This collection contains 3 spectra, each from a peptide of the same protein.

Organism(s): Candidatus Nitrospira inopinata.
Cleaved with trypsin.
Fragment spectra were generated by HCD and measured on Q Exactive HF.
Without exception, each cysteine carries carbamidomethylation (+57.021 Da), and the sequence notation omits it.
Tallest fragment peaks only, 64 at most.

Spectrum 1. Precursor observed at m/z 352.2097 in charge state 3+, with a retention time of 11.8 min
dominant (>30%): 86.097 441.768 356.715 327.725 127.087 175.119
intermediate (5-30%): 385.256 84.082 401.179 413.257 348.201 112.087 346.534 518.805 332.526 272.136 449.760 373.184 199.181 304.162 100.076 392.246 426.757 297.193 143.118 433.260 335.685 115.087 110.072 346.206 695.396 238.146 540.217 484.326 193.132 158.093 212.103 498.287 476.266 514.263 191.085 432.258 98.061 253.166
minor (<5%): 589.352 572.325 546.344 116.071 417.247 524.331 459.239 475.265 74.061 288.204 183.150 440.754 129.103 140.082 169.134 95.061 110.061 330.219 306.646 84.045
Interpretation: RDELRPIR
Match confidence: near certain
Next best: none found
Matched peaks:
- 84.045: imm(E-H2O)
- 86.097: imm(L/I)
- 112.087: imm(R-NH3)
- 158.093: y1-NH3
- 175.119: y1
- 193.132: y3^2
- 272.136: b2
- 288.204: y2
- 327.725: y5^2
- 335.685: b5^2
- 346.206: p-H2O^3
- 346.534: p-NH3^3
- 373.184: a3
- 385.256: y3
- 392.246: y6^2
- 401.179: b3
- 440.754: b7^2
- 449.760: y7^2
- 514.263: b4
- 524.331: y4-NH3

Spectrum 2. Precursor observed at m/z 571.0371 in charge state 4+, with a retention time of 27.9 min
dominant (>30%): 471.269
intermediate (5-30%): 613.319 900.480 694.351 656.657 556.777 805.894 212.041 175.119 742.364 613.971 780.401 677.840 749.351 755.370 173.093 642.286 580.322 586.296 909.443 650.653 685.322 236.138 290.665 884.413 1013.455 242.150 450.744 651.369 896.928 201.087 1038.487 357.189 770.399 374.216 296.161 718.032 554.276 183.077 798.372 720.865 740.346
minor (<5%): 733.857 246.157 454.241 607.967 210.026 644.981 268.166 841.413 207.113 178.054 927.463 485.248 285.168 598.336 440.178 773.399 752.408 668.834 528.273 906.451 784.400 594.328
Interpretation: EALQRAEEELARSPDDPQAR
Match confidence: near certain
Next best: none found
Matched peaks:
- 173.093: a2
- 175.119: y1
- 183.077: b2-H2O
- 201.087: b2
- 236.138: y4^2
- 242.150: internal LQ
- 246.157: y2
- 285.168: internal QR
- 290.665: b5-H2O^2
- 296.161: b3-H2O
- 357.189: y3-NH3
- 374.216: y3
- 454.241: y4-NH3
- 471.269: y4
- 485.248: internal QRAE
- 556.777: y10^2
- 580.322: b5-H2O
- 586.296: y5
- 598.336: b5
- 613.319: y11^2
- 613.971: y16^3
- 656.657: y17^3
- 668.834: y12-H2O^2
- 677.840: y12^2
- 694.351: y18^3
- 718.032: y19^3
- 742.364: y13^2
- 780.401: b7-H2O
- 798.372: y7
- 896.928: b16-H2O^2
- 909.443: b8-H2O
- 927.463: b8
- 1038.487: b9-H2O

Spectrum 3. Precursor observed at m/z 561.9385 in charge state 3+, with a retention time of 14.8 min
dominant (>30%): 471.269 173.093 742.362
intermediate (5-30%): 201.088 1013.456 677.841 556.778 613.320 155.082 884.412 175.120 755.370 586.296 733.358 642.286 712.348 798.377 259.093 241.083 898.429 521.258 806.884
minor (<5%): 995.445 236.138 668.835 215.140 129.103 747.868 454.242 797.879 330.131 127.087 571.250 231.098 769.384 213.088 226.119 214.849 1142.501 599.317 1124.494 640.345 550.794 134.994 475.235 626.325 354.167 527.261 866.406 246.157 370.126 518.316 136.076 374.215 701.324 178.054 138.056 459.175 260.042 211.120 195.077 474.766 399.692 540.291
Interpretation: AEEELARSPDDPQAR
Match confidence: near certain
Next best: none found
Matched peaks:
- 173.093: a2
- 175.120: y1
- 201.088: b2
- 213.088: internal PD
- 226.119: internal PQ
- 231.098: internal EE-CO
- 236.138: y4^2
- 241.083: internal EE-H2O
- 246.157: y2
- 259.093: internal EE
- 330.131: b3
- 374.215: y3
- 399.692: y7^2
- 454.242: y4-NH3
- 459.175: b4
- 471.269: y4
- 521.258: y9^2
- 556.778: y10^2
- 586.296: y5
- 613.320: y11^2
- 668.835: y12-H2O^2
- 677.841: y12^2
- 701.324: y6
- 733.358: y13-H2O^2
- 742.362: y13^2
- 797.879: y14-H2O^2
- 798.377: y7
- 806.884: y14^2

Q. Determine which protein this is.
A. Cytokinin riboside 5'-monophosphate phosphoribohydrolase (NITINOP_0860, A0A0S4KU13).

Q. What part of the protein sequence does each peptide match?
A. RDELRPIR (32-39), EALQRAEEELARSPDDPQAR (76-95), AEEELARSPDDPQAR (81-95).

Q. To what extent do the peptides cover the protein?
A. covered=28; length=283 residues; coverage=10%